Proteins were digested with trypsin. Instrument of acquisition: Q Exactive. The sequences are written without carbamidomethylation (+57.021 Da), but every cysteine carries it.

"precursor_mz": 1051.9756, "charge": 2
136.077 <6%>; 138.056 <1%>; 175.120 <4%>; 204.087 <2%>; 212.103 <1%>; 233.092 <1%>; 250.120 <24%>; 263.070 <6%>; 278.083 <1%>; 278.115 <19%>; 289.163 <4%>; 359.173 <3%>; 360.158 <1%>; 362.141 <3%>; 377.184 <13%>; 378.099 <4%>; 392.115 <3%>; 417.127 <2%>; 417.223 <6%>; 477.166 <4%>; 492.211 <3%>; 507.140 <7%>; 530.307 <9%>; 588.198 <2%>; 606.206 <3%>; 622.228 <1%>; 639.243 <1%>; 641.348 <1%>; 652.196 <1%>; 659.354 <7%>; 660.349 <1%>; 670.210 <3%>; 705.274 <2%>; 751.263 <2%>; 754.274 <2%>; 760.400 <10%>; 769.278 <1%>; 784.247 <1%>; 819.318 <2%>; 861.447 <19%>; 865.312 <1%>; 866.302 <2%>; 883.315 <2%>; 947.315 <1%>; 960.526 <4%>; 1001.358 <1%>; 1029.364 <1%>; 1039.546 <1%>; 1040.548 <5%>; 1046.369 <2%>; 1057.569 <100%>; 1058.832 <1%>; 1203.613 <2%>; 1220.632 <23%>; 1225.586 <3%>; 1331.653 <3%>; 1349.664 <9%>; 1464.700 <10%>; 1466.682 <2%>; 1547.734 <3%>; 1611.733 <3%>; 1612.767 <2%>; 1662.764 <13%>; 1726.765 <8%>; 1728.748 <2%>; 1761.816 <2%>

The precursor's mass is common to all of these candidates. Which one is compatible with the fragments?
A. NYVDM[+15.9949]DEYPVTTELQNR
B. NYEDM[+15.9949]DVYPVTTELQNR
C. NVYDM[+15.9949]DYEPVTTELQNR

NYVDM[+15.9949]DEYPVTTELQNR, choice A. Match counts for b and y ions: 20 for A, 15 for B and 18 for C.

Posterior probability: 0.99
Peak annotations:
m/z 1057.569: y9
m/z 250.120: a2
m/z 1220.632: y10
m/z 861.447: y7
m/z 278.115: b2
m/z 377.184: b3
m/z 1662.764: y14-CH4SO
m/z 1464.700: y12
m/z 760.400: y6
m/z 1349.664: y11
m/z 530.307: y4
m/z 1726.765: y14
m/z 507.140: int. DM[+15.9949]DE
m/z 659.354: y5
m/z 263.070: int. DM[+15.9949]
m/z 136.077: immonium Y
m/z 417.223: y3
m/z 1040.548: y9-NH3
m/z 960.526: y8
m/z 289.163: y2
m/z 378.099: int. DM[+15.9949]D
m/z 175.120: y1
m/z 477.166: int. VDM[+15.9949]D
m/z 1611.733: y13
m/z 492.211: b4
m/z 1547.734: y13-CH4SO
m/z 362.141: int. VDM[+15.9949]
m/z 359.173: b3-H2O
m/z 392.115: int. M[+15.9949]DE
m/z 1331.653: y11-H2O
m/z 754.274: b6
m/z 1203.613: y10-NH3
m/z 883.315: b7
m/z 819.318: b7-CH4SO
m/z 1039.546: y9-H2O
m/z 639.243: b5
m/z 865.312: b7-H2O
m/z 360.158: b3-NH3
m/z 622.228: b5-NH3
m/z 1029.364: b8-NH3